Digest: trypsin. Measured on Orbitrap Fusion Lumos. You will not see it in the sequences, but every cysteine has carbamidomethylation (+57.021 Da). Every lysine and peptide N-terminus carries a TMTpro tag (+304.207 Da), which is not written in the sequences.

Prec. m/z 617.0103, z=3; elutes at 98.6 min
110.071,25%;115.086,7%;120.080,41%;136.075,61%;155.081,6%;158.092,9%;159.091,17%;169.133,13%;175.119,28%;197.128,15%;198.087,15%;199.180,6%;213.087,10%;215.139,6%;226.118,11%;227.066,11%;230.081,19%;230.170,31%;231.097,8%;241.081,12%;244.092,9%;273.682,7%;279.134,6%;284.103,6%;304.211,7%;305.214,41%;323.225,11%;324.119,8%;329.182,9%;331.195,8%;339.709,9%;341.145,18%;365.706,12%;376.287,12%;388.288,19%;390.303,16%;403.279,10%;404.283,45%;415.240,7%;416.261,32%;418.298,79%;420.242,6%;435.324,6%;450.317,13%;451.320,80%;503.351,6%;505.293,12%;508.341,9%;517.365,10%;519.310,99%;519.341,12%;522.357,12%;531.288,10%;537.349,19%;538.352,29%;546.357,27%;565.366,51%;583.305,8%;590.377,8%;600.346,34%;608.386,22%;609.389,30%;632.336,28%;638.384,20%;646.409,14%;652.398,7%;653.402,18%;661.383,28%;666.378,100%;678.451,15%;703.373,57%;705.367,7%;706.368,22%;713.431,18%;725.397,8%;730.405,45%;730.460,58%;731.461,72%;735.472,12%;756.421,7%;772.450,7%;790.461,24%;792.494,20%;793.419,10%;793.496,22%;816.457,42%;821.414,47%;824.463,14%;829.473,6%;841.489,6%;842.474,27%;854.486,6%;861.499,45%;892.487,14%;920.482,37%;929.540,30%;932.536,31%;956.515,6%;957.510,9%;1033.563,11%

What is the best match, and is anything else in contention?
LQDCVLLATDVAAR
Probability: 99%

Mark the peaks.
mz,ion
158.092,y1-NH3
175.119,y1
305.214,tag ion
390.303,a1
416.261,y4
418.298,b1
531.288,y5
546.357,b2
632.336,y6
661.383,b3
703.373,y7
793.419,a4
816.457,y8
821.414,b4
892.487,a5
920.482,b5
929.540,y9
1033.563,b6

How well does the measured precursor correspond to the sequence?
Referenced to the computed m/z of 617.0106, the error is -0.5 ppm.